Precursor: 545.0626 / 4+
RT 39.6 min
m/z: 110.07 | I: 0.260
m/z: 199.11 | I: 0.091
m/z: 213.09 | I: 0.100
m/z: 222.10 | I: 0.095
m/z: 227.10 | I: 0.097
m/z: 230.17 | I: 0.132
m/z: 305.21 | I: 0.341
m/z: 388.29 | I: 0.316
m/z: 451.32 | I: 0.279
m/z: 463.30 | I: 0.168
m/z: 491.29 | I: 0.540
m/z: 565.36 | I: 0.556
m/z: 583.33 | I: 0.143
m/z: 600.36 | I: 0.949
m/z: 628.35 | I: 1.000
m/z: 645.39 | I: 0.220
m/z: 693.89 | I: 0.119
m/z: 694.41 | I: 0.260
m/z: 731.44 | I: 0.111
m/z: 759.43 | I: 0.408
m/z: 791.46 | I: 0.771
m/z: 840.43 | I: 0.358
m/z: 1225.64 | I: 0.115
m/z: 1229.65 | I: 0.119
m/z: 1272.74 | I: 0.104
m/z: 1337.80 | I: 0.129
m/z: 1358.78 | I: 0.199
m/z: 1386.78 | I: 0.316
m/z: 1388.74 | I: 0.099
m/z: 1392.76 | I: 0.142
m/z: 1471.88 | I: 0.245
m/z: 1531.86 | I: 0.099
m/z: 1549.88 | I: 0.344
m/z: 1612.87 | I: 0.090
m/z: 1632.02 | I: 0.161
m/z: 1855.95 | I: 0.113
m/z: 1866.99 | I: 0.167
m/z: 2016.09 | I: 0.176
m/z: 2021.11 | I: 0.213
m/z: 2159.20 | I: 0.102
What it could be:
1. (tmtpro)-WHPDK(tmtpro)NPENK(tmtpro): secure
Calculated monoisotopic mass: 2176.2211 Da
Precursor error: +0.1 ppm
Backbone bonds with an ion: 8 of 9
Order taken from the database: P3-D4
Peak assignments:
m/z: 110.07 | I: 0.260 imm(H)
m/z: 199.11 | I: 0.091 int(PE-CO)
m/z: 213.09 | I: 0.100 int(PD)
m/z: 222.10 | I: 0.095 none
m/z: 227.10 | I: 0.097 int(PE)
m/z: 230.17 | I: 0.132 none
m/z: 305.21 | I: 0.341 cleaved tag
m/z: 388.29 | I: 0.316 none
m/z: 451.32 | I: 0.279 y1+
m/z: 463.30 | I: 0.168 a1+
m/z: 491.29 | I: 0.540 b1+
m/z: 565.36 | I: 0.556 y2+
m/z: 583.33 | I: 0.143 none
m/z: 600.36 | I: 0.949 a2+
m/z: 628.35 | I: 1.000 b2+
m/z: 645.39 | I: 0.220 int(PDK(tmtpro))
m/z: 693.89 | I: 0.119 b6++
m/z: 694.41 | I: 0.260 y3+
m/z: 731.44 | I: 0.111 none
m/z: 759.43 | I: 0.408 int(PDK(tmtpro)N)
m/z: 791.46 | I: 0.771 y4+
m/z: 840.43 | I: 0.358 b4+
m/z: 1225.64 | I: 0.115 none
m/z: 1229.65 | I: 0.119 none
m/z: 1272.74 | I: 0.104 b5+
m/z: 1337.80 | I: 0.129 y6+
m/z: 1358.78 | I: 0.199 a6+
m/z: 1386.78 | I: 0.316 b6+
m/z: 1388.74 | I: 0.099 none
m/z: 1392.76 | I: 0.142 none
m/z: 1471.88 | I: 0.245 none
m/z: 1531.86 | I: 0.099 none
m/z: 1549.88 | I: 0.344 y8+
m/z: 1612.87 | I: 0.090 b8+
m/z: 1632.02 | I: 0.161 none
m/z: 1855.95 | I: 0.113 none
m/z: 1866.99 | I: 0.167 none
m/z: 2016.09 | I: 0.176 none
m/z: 2021.11 | I: 0.213 none
m/z: 2159.20 | I: 0.102 none

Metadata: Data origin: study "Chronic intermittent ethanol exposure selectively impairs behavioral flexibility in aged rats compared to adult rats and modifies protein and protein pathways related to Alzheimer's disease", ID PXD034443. This one is from Rattus norvegicus. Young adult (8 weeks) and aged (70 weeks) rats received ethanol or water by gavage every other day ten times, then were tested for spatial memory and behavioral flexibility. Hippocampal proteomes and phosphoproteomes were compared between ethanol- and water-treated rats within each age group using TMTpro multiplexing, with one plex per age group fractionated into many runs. Sample details: material: hippocampus; time: young adult (8 weeks old at start); tmt mix: ethanol gavage and water gavage rats; fraction: 10. Proteins were subjected to digestion with trypsin. Data acquired on Q Exactive HF.